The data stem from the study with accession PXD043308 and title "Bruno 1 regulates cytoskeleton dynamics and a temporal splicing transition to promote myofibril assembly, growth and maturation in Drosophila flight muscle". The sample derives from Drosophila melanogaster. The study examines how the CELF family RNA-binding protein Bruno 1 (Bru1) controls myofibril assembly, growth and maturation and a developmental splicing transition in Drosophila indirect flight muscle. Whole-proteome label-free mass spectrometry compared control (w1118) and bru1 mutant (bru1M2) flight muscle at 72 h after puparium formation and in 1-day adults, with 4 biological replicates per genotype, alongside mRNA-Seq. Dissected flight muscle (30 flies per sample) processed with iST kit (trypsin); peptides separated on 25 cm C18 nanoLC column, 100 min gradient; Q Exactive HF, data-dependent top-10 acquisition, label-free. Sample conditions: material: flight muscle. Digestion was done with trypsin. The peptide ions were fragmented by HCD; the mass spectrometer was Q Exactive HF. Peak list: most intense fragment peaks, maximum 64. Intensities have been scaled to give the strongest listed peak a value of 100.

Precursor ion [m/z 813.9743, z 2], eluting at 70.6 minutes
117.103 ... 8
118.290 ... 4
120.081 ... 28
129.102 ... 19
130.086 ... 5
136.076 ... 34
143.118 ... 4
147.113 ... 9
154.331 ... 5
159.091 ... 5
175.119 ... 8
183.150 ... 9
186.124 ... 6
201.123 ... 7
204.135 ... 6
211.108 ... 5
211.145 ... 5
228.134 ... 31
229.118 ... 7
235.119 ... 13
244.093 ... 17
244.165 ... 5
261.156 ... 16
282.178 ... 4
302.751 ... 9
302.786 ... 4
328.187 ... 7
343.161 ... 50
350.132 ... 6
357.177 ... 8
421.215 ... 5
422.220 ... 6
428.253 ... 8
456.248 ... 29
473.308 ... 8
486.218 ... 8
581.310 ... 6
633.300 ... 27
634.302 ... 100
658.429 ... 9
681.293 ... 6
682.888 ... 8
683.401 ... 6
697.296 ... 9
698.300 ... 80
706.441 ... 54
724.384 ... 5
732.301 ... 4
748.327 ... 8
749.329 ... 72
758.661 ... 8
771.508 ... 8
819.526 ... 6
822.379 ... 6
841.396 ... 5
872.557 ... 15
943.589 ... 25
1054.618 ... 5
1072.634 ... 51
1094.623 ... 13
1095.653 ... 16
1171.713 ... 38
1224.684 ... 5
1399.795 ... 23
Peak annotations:
147.11 y1+
204.14 y2+
261.16 y3+
473.31 y5+
658.43 y6+
771.51 y7+
872.56 y8+
943.59 y9+
1072.63 y10+
1171.71 y11+
228.13 b2+
343.16 b3+
456.25 b4+
129.10 y1-H2O+
130.09 y1-NH3+
186.12 y2-H2O+
1054.62 y10-H2O+
211.11 b2-NH3+
428.25 a4+
328.19 DLV internal
357.18 QDL internal
Assignment: VQDLVEATLK(+57.02)VLGGK - 90%
Elemental formula: C72H127N19O23 | Monoisotopic mass: 1625.9352 Da | Mass error: -0.7 ppm | Explained intensity: 35% | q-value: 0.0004 | Measured neutral mass: 1625.934 Da | Order not fixed by the main ion series: V1-Q2, V11-L12